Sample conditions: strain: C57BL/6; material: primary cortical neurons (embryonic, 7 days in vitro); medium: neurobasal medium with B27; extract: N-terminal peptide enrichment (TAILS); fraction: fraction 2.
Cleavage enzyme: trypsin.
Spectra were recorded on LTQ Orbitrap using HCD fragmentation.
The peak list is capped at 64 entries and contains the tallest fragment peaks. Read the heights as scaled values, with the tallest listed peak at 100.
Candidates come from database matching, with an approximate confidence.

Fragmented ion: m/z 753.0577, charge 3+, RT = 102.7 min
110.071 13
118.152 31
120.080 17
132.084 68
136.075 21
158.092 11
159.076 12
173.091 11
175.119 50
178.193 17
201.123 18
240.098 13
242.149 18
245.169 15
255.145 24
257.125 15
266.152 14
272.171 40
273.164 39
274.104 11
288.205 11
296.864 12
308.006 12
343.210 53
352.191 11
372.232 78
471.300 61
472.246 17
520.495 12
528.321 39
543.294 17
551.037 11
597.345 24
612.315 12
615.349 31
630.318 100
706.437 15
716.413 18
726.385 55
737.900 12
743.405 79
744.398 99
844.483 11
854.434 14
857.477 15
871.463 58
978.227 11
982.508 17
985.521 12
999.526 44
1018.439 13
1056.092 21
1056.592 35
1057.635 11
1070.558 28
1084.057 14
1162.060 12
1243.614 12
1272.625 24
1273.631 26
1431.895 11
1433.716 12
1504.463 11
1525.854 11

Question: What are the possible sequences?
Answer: {"[Dimethyl]-MLVVGSELQSDAQQLSAEAPR": 0.90}

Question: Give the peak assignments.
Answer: [(175.12, "y1+"), (272.17, "y2+"), (343.21, "y3+"), (472.25, "y4+"), (543.29, "y5+"), (630.32, "y6+"), (743.41, "y7+"), (871.46, "y8+"), (999.53, "y9+"), (1070.56, "y10+"), (1272.63, "y12+"), (273.16, "b2+"), (372.23, "b3+"), (471.30, "b4+"), (528.32, "b5+"), (615.35, "b6+"), (744.40, "b7+"), (857.48, "b8+"), (985.52, "b9+"), (158.09, "y1-NH3+"), (255.15, "y2-NH3+"), (612.32, "y6-H2O+"), (854.43, "y8-NH3+"), (982.51, "y9-NH3+"), (597.35, "b6-H2O+"), (726.39, "b7-H2O+"), (132.08, "a1+"), (245.17, "a2+"), (159.08, "internal SA"), (201.12, "internal LS"), (242.15, "internal LQ"), (257.13, "internal QQ"), (274.10, "internal GSE"), (1273.63, "y12+ M+1")]

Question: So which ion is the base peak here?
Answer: The m/z 630.318 peak is y6+, meaning the last 6 residues (SAEAPR), charge 1+.